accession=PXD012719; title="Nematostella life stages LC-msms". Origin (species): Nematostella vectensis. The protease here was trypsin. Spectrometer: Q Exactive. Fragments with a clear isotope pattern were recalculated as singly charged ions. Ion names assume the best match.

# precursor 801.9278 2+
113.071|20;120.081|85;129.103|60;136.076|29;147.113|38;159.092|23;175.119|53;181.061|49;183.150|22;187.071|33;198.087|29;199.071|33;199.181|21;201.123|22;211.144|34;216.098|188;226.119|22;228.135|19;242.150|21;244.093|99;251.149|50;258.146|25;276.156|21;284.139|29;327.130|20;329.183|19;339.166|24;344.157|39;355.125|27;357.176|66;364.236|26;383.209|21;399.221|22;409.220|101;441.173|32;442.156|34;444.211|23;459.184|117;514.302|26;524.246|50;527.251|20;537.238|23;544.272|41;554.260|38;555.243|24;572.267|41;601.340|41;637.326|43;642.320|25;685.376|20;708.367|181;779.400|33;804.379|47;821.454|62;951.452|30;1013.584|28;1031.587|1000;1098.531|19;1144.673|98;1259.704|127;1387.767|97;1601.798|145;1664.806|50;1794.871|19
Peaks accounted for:
120.081 immonium F
175.119 y1
183.150 internal-LP-CO
198.087 b2-H2O
199.071 b2-NH3
211.144 internal-LP
216.098 b2
244.093 internal-QD
327.130 b3-NH3
344.157 b3
357.176 internal-QDL
409.220 y3
441.173 b4-H2O
442.156 b4-NH3
459.184 b4
524.246 y4
544.272 a5
554.260 b5-H2O
555.243 b5-NH3
572.267 b5
637.326 y5
685.376 y12-H2O++
708.367 y6
821.454 y7
1013.584 y9-H2O
1031.587 y9
1144.673 y10
1259.704 y11
1387.767 y12
Match: SQQDLPLIAIDSFR
Confidence: very high
Mods: none | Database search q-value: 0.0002 | Order not fixed by the main ion series: S1-Q2, P6-L7, S12-F13